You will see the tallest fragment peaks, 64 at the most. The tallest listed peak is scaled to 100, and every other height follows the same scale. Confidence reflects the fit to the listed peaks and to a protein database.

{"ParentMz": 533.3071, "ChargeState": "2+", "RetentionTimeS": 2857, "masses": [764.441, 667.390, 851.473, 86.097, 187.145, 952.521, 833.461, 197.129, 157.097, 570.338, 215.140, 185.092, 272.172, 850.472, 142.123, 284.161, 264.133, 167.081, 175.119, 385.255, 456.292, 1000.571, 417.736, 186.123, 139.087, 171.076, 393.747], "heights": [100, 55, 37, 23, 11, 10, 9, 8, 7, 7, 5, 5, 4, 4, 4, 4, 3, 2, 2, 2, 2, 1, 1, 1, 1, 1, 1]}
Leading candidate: ITSPPNALPR [0.99]
Chemical formula: C47H80N14O14
Calculated monoisotopic mass: 1064.5978 Da
Matched intensity: 94%
Bond coverage: 9 of 9
Source protein: Cell division cycle protein 27 homolog (CDC27, P30260)
Location: 367-376
Taxon: Homo sapiens
Residues whose order the peaks leave open: none
Labelled peaks: y1 at 175.119, y2 at 272.172, y3 at 385.255, y4 at 456.292, y5 at 570.338, y6 at 667.390, y7 at 764.441, y8 at 851.473, y9 at 952.521, b2 at 215.140, y8-H2O at 833.461, b2-H2O at 197.129, b3-H2O at 284.161, a2 at 187.145, int(SP-CO) at 157.097, int(SP-H2O) at 167.081, int(SP) at 185.092, L/I immonium at 86.097

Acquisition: Source species: Homo sapiens. Sample conditions: extract: MHC class I immunoprecipitated peptides. These peptides were analyzed without prior protease digestion. Acquired on orbitrap.